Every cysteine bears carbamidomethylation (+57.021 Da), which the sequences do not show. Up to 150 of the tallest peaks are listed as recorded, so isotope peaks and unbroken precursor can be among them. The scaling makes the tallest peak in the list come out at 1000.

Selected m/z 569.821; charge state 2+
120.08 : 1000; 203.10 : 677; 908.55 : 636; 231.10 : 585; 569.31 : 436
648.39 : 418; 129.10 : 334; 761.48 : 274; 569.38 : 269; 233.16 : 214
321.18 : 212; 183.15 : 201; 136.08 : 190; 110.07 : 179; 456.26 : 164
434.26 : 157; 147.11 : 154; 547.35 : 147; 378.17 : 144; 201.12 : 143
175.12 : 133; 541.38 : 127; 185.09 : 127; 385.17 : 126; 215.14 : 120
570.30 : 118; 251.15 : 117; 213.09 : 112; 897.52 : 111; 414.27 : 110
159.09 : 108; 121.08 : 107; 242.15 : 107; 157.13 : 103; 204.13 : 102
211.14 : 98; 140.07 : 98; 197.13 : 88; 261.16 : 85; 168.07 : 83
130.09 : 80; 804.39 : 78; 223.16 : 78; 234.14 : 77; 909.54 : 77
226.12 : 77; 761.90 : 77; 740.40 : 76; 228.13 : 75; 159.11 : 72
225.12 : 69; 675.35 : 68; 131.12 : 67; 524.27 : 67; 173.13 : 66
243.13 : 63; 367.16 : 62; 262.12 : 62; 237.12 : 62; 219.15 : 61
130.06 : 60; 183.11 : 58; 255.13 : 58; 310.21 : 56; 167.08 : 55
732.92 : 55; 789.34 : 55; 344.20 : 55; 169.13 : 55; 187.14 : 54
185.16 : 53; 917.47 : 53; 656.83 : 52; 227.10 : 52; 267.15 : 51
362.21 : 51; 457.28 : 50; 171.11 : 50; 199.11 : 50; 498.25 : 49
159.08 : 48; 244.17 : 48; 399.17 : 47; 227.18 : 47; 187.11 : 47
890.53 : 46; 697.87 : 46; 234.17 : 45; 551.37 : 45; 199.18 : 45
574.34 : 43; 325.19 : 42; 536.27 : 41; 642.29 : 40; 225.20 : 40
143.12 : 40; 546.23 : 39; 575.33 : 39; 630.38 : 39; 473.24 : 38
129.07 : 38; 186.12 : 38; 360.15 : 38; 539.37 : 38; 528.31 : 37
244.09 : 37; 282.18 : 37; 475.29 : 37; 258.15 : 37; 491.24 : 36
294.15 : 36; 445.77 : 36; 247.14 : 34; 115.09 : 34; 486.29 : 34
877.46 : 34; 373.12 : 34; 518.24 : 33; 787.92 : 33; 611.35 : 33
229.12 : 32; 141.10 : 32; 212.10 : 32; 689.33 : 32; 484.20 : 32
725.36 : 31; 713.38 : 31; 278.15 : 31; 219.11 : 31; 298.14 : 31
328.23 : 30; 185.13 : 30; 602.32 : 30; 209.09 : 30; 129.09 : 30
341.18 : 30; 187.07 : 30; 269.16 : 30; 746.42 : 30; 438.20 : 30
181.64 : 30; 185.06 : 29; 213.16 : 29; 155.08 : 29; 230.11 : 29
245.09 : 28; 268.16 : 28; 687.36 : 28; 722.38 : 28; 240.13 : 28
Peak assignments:
120.08 immonium F
121.08 immonium F M+1
129.10 y1-H2O
130.09 y1-NH3
147.11 y1
173.13 int. LS-CO
183.11 int. LS-H2O
187.14 int. LT-CO
197.13 int. LT-H2O
199.18 int. LL-CO
201.12 int. LS
203.10 a2
213.09 b2-H2O
215.14 int. LT
227.18 int. LL
231.10 b2
233.16 int. FL-CO
234.14 y2
234.17 int. FL-CO M+1
261.16 int. FL
310.21 int. LTL-H2O
321.18 y3
328.23 int. LTL
344.20 int. FLT-H2O
360.15 b3-H2O
362.21 int. FLT
378.17 b3
434.26 y4
445.77 y8-H2O^2
473.24 b4-H2O
475.29 int. FLTL
547.35 y5
630.38 y6-H2O
648.39 y6
761.48 y7
890.53 y8-H2O
908.55 y8
909.54 y8 M+1
Proposed peptide: TEFLTLLSSK
P(correct): 99%
Modified residues: none; Monoisotopic mass: 1137.6281 Da; Backbone bonds with an ion: 8 of 9; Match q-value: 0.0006; Measured neutral mass: 1137.627 Da; Order taken from the database: T1-E2

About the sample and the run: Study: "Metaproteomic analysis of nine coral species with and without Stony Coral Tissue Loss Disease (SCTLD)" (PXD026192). Sample conditions: organism: Dichocoenia stokesii; material: coral nubbin (tissue with skeleton). Digestion enzyme: trypsin. Instrument: Orbitrap Fusion Lumos.